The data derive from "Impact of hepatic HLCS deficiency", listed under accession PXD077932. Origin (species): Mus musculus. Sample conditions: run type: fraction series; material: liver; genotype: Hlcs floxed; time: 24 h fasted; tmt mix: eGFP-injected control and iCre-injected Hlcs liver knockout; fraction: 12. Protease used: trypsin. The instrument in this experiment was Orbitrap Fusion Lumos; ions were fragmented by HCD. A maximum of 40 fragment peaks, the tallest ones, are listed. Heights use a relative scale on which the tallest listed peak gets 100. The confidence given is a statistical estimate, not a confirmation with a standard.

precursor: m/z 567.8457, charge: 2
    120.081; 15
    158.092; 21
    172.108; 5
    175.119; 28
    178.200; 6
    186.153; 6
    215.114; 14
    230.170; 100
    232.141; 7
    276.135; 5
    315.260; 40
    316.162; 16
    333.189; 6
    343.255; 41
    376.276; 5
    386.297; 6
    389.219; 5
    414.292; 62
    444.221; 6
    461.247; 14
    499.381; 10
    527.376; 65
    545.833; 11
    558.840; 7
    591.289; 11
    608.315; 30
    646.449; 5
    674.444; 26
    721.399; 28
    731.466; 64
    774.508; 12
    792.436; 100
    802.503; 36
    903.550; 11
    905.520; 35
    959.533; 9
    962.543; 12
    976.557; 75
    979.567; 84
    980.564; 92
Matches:
#1 (tmt)-IAIFGATGR	99%
Mods: a TMT 6/10/11-plex tag on the N-terminus | Formula: C49[13C]4H88N13[15N]O13 | Mass error: +0.8 ppm | Bond coverage: 8 of 8 | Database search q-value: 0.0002 | From protein: Flavin reductase (NADPH) (Blvrb, Q923D2) | Residues: 6-14 | Organism: Mus musculus | Measured neutral mass: 1133.677 Da
Labelled peaks:
F immonium 120.081
y1-NH3 158.092
y1 175.119
y2-NH3 215.114
tag ion 230.170
y2 232.141
internal FGA 276.135
a1 315.260
y3-NH3 316.162
y3 333.189
b1 343.255
a2 386.297
internal AIFG 389.219
b2 414.292
y5-NH3 444.221
y5 461.247
a3 499.381
b3 527.376
parent-H2O++ 558.840
y6-NH3 591.289
y6 608.315
a4 646.449
b4 674.444
y7 721.399
b5 731.466
a6 774.508
y8 792.436
b6 802.503
b7 903.550